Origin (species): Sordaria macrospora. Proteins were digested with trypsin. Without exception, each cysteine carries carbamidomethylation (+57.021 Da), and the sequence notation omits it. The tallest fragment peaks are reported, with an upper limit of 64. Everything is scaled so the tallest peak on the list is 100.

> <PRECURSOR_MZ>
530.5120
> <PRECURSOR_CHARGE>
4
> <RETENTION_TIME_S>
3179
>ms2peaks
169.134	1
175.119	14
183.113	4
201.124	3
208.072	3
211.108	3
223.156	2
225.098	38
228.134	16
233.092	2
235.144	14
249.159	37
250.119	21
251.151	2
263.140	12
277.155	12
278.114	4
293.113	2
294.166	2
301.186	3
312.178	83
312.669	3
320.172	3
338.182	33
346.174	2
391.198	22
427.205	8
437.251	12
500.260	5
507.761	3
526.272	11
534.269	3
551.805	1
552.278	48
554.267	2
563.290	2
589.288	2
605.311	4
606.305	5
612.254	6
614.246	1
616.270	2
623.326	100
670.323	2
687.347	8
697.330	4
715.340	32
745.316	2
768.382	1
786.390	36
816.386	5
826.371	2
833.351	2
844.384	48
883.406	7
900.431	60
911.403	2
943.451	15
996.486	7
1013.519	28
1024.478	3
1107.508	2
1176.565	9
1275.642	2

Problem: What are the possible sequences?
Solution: SHIVDYEVYINYPVDHR
Conf.: 99%

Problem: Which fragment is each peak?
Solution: y1 175.119, internal HI-CO 223.156, b2 225.098, internal IN 228.134, internal VY-CO 235.144, internal YI-CO 249.159, internal NY-CO 250.119, internal HI 251.151, internal VY 263.140, internal YI 277.155, internal NY 278.114, internal YE 293.113, y2-H2O 294.166, y2 312.178, b3-H2O 320.172, b3 338.182, internal YIN 391.198, y3 427.205, b4 437.251, y4 526.272, b5-H2O 534.269, b5 552.278, y5-H2O 605.311, y5-NH3 606.305, y5 623.326, a6 687.347, b6-H2O 697.330, b6 715.340, y6-H2O 768.382, y6 786.390, a7 816.386, b7-H2O 826.371, b7 844.384, y7-NH3 883.406, y7 900.431, b8 943.451, y8-NH3 996.486, y8 1013.519, y10 1275.642

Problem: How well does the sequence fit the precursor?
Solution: The expected m/z is 530.5115, making the error +0.9 ppm.